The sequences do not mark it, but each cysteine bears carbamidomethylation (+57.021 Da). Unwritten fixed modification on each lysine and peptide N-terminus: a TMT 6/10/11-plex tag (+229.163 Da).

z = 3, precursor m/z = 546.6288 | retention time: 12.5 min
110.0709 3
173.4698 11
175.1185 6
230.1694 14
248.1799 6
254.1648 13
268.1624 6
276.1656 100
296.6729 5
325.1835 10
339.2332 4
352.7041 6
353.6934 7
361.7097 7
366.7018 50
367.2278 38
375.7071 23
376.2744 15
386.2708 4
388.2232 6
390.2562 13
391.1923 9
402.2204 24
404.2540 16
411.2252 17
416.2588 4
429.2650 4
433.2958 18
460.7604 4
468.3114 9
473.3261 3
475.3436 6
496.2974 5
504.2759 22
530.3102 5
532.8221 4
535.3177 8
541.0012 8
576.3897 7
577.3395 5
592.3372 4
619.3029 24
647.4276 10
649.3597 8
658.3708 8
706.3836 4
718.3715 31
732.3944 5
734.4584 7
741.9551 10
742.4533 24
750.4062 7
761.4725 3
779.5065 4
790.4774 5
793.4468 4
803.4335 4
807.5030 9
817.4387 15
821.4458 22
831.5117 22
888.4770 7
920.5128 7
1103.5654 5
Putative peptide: HPAGGTAVVDLN[+0.9840]TR - 99%
Modifications: deamidation on N12 | Calculated monoisotopic mass: 1636.8736 Da | Matched intensity: 62% | Bond coverage: 12 of 13 | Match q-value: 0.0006 | Protein match: Cellobiose dehydrogenase-like protein (CTHT_0022390, G0S434)
Marked peaks:
110.0709  Imm-H
175.1185  y1
230.1694  tag ion
268.1624  b3(2+)
276.1656  y2
296.6729  b4(2+)
325.1835  b5(2+)
339.2332  a1
366.7018  b6-18(2+)
367.2278  b1
375.7071  b6(2+)
391.1923  y3
402.2204  b7-18(2+)
411.2252  b7(2+)
460.7604  b8(2+)
504.2759  y4
535.3177  b3
592.3372  b4
619.3029  y5
649.3597  b5
718.3715  y6
750.4062  b6
793.4468  a7
803.4335  b7-18
817.4387  y7
821.4458  b7
888.4770  y8
920.5128  b8
1103.5654  y11

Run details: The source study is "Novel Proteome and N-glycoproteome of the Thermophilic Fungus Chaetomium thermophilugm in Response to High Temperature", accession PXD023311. Sample from Thermochaetoides thermophila. Experimental condition: strain: CGMCC 3.17990; material: mycelium; medium: CCM medium; time: 3 days growth; temperature: 30, 50 and 55 °C mixed in one TMT set; fraction: 12. Protease: trypsin. Data were collected with HCD fragmentation on Q Exactive Plus.